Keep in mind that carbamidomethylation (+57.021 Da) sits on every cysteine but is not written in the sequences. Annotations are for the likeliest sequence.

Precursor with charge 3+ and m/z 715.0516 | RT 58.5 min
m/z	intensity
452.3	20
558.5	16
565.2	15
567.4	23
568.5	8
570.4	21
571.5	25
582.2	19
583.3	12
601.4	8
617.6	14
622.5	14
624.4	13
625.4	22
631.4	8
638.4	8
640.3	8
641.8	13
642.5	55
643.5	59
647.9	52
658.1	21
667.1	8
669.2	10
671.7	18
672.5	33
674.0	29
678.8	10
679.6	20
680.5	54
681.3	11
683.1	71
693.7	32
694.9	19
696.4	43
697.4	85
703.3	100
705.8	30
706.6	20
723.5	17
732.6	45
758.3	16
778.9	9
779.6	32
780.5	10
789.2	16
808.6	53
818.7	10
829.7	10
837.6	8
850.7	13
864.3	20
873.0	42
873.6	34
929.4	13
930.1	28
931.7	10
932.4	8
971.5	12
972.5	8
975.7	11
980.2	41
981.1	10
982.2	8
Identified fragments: b13 2+ = 683.1, y6 = 680.5, y15 2+ = 808.6, b14 2+ = 732.6, y16 2+ = 873.0, y18 2+ = 980.2, y13 2+ = 693.7, y7 = 779.6, y5 = 567.4, y12 2+ = 658.1, y4 = 452.3, y14 2+ or b7 = 758.3, y10 2+ = 558.5, b15 2+ = 789.2, y11 2+ = 622.5, y8 = 850.7, y6 M+1 = 681.3, y7 M+1 = 780.5, b18 2+ = 931.7, y5 M+1 = 568.5, b16-H2O 2+ = 837.6
ID: LATLETEAAQHQAVIDGLTR(+6.02)
Certainty: almost certain, 99%
Next best: none close
Formula: C85[13C]6H153N27O32 | Error: -2.2 ppm | Explained intensity: 36% | Bonds covered: 13 of 19 | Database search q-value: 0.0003 | Taxon: Mus musculus | Observed mass: 2142.133 Da

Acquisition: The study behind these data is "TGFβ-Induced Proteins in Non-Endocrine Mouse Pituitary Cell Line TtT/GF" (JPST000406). The specimen is from Mus musculus. Experimental condition: strain: TtT/GF; material: cultured cells; silac mix: vehicle (light) and SB431542 TGFβ receptor I inhibitor (heavy); fraction: fraction 4. Proteins were digested with trypsin. Measured on LTQ Orbitrap. Fragment tolerance: 0.5 m/z.